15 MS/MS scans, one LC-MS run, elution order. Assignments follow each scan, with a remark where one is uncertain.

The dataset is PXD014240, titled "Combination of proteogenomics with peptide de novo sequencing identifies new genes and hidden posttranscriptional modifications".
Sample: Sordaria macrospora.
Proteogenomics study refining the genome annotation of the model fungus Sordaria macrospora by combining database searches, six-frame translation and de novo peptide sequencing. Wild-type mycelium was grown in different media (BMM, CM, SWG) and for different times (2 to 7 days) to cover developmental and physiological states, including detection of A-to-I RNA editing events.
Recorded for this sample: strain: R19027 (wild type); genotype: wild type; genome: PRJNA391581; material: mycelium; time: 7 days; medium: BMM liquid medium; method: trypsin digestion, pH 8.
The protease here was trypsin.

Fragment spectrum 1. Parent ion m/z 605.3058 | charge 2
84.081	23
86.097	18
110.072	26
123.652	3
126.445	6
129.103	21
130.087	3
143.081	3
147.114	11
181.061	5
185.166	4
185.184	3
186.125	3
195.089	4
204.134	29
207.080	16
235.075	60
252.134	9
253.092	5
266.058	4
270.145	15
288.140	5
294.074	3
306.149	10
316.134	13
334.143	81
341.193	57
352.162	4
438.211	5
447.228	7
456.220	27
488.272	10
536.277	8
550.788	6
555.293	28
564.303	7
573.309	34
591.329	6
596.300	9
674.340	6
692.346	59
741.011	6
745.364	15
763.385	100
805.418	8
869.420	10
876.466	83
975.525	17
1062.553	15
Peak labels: none made
Assignment: no reliable match

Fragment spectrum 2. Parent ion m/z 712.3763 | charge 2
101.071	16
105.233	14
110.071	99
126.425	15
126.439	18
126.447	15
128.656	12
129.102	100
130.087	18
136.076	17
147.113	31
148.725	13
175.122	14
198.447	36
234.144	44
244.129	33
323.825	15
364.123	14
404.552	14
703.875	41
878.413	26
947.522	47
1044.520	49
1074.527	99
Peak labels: none made
Assignment: unidentified

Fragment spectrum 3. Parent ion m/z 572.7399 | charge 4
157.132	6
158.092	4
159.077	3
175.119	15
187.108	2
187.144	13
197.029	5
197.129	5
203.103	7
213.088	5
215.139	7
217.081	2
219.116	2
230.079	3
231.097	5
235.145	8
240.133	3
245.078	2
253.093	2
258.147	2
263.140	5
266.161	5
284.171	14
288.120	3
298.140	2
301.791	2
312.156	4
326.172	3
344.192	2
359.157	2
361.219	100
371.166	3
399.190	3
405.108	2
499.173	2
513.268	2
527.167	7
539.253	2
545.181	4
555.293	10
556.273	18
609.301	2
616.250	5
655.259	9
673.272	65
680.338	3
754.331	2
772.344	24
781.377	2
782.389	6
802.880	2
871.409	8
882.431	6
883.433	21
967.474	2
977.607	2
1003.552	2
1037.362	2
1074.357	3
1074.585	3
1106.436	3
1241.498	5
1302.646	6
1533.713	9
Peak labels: none made
Assignment: not identified
Several fragments fit a peptide of similar m/z: LTEC[Carbamidomethyl]DEKDDYM[Oxidation]VVGGC[Carbamidomethyl]DHK, charge 4, m/z 572.49; its peaks: b(2)+ = 215.139, y(2)+ = 284.171, y(5)+ = 616.250, y(6)+ = 673.272, y(7)+ = 772.344, y(8)+ = 871.409, b(9)+ = 1106.436

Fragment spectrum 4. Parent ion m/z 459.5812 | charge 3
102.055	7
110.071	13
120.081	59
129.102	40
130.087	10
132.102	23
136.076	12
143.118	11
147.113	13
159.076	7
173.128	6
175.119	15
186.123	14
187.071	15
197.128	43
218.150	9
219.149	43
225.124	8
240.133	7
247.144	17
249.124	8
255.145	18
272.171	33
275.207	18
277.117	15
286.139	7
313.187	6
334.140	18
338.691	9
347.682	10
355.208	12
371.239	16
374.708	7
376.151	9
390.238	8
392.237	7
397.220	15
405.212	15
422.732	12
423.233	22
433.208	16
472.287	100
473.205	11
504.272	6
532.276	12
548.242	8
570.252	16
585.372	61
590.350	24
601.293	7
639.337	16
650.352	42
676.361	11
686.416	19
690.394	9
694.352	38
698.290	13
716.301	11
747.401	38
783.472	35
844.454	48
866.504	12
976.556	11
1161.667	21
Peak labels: none made
Assignment: unidentified
Several fragments fit a peptide of similar m/z: VFEGVPPPYDKK, charge 3, m/z 459.24; its peaks: y(1)+ = 147.113, b(2)+ = 247.144, y(2)+ = 275.207, y(3)+ = 390.238, b(4)+ = 433.208, b(5)+ = 532.276, y(5)+ = 650.352, y(6)+ = 747.401, y(7)+ = 844.454

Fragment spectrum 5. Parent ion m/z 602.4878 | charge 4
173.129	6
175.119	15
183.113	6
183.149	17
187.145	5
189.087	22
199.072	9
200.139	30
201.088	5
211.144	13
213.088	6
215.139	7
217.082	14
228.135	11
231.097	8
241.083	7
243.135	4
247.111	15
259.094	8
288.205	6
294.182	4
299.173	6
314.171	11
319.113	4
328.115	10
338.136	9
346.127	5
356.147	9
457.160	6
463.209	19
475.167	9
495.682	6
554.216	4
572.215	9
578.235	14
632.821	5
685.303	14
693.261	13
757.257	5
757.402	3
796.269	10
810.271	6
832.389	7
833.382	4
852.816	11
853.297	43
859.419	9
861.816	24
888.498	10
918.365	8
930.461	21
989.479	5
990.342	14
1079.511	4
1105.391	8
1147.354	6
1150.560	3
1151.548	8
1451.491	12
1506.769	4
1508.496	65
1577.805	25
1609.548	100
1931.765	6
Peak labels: none made
Assignment: unidentified

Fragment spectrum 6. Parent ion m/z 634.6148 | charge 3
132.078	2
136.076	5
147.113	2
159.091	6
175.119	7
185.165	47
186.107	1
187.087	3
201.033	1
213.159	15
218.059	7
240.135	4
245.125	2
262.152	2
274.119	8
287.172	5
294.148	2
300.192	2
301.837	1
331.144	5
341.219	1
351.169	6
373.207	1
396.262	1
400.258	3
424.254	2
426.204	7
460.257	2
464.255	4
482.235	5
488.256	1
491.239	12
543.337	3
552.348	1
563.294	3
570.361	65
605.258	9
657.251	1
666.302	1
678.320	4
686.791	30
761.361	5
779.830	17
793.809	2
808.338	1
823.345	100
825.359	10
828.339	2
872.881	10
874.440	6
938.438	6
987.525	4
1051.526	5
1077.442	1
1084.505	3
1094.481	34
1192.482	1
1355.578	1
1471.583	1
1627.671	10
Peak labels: none made
Assignment: unassigned

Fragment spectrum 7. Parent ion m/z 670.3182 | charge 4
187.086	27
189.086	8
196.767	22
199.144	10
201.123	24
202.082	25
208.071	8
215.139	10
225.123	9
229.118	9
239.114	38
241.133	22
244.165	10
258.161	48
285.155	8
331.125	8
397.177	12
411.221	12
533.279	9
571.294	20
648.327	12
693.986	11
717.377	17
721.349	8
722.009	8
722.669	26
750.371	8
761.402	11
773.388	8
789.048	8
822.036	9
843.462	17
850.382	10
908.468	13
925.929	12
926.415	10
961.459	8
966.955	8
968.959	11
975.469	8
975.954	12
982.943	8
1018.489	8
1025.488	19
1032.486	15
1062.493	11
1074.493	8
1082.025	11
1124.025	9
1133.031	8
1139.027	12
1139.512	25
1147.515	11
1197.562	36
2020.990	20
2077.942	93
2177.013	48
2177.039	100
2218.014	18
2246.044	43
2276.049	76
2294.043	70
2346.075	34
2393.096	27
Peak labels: none made
Assignment: no reliable match

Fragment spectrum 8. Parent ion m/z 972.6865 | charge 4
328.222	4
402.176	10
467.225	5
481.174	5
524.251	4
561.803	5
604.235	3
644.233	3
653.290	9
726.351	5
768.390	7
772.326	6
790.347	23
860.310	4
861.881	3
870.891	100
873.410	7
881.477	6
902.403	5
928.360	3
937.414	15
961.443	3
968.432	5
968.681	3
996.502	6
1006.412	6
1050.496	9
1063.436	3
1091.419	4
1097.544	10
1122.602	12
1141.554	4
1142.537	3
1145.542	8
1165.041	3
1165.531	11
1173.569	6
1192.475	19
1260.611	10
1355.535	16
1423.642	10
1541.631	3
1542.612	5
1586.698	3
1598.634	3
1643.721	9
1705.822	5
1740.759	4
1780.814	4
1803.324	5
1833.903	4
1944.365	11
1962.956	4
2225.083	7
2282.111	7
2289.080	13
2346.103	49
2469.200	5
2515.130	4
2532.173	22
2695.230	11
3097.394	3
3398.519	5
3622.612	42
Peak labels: none made
Assignment: not identified

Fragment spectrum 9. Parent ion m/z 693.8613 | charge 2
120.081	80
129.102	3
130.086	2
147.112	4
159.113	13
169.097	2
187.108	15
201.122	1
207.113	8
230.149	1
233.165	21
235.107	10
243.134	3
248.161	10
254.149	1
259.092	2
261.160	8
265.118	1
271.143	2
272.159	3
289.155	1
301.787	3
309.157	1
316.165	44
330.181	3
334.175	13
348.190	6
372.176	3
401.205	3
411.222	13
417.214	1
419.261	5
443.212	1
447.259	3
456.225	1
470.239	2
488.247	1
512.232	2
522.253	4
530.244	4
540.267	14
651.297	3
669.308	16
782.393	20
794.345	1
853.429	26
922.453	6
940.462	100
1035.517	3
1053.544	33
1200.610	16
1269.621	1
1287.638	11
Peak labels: none made
Assignment: unassigned

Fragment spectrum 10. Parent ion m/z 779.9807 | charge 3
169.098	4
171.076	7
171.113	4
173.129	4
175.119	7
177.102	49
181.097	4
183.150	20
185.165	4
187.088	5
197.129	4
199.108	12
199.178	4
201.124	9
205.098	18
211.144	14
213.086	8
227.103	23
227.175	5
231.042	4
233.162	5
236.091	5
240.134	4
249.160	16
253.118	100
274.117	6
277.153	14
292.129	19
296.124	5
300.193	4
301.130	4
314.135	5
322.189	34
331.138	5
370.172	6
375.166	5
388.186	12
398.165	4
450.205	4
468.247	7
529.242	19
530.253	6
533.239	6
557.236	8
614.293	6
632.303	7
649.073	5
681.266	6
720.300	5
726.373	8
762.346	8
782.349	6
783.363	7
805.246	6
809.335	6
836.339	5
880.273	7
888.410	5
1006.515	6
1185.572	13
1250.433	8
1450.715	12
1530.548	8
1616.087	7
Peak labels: none made
Assignment: no reliable match

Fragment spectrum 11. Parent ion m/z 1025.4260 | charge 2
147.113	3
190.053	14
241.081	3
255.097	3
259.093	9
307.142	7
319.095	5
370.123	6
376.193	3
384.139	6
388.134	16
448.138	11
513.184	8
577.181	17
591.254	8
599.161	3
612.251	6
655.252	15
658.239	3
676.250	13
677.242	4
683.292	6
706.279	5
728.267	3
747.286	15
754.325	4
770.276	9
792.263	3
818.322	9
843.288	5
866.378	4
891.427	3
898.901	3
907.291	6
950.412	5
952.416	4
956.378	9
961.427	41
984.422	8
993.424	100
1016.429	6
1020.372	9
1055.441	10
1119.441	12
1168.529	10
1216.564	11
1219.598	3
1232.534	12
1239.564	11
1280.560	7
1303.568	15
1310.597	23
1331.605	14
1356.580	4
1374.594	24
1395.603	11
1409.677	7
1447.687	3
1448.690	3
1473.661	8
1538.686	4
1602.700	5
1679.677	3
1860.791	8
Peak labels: none made
Assignment: unknown

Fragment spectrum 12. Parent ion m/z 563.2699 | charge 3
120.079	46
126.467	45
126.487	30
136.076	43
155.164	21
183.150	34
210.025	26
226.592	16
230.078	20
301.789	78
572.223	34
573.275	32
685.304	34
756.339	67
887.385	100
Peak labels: none made
Assignment: no reliable match

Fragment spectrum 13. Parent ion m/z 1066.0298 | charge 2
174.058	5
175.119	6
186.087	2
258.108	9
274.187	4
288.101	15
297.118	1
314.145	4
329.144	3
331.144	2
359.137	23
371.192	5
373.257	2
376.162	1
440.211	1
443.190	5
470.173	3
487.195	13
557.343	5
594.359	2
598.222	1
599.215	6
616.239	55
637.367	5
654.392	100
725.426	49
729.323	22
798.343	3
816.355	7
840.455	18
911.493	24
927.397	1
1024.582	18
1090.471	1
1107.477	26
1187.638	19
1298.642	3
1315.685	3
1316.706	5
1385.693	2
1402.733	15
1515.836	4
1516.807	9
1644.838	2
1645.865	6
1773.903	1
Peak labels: none made
Assignment: no peptide assigned

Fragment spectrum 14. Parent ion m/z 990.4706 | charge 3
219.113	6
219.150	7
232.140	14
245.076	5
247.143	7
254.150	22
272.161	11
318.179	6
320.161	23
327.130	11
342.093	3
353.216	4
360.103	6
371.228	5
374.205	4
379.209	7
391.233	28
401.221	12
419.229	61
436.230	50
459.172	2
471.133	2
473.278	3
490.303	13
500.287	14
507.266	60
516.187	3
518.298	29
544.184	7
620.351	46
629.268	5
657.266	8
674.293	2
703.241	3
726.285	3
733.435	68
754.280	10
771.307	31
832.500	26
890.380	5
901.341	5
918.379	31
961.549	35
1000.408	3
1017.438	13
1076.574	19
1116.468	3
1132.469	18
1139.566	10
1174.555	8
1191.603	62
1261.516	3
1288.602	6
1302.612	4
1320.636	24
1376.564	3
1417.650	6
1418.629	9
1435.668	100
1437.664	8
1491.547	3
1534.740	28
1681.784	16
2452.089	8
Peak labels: none made
Assignment: not identified

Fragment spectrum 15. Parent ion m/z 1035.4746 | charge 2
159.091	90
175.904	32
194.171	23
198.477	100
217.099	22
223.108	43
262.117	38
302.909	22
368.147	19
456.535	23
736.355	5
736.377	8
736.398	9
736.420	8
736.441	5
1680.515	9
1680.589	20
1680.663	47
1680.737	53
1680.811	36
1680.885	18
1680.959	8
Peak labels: none made
Assignment: unknown